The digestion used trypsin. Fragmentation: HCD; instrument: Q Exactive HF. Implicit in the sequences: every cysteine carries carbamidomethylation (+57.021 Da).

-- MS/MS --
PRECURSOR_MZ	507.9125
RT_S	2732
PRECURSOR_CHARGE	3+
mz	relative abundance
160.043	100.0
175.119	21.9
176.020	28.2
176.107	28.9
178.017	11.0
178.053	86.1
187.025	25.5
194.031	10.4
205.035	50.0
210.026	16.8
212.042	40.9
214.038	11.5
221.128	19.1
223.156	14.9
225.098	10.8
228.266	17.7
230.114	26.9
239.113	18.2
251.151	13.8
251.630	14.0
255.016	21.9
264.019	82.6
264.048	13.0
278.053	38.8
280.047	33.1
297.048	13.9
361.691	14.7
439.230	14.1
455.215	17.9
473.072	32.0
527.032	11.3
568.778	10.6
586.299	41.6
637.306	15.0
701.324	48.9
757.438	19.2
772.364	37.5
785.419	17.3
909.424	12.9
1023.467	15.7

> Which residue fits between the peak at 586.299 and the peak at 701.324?
The step is 115.025; aspartate (D) has residue mass 115.027 and matches it.

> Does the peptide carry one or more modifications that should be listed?
No reportable modification.

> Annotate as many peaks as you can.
{"y1+": 175.119, "a2+": 221.128, "y3+": 439.230, "y7++": 455.215, "y9++": 568.778, "y4+": 586.299, "y10++": 637.306, "y5+": 701.324, "y6+": 772.364, "y7+": 909.424, "y8+": 1023.467}

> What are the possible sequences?
FTHLNHADFTYR
Reliability: 99%

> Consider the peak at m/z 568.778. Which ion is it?
mz=568.778; ion=y9++; description=the last 9 residues (LNHADFTYR), charge 2+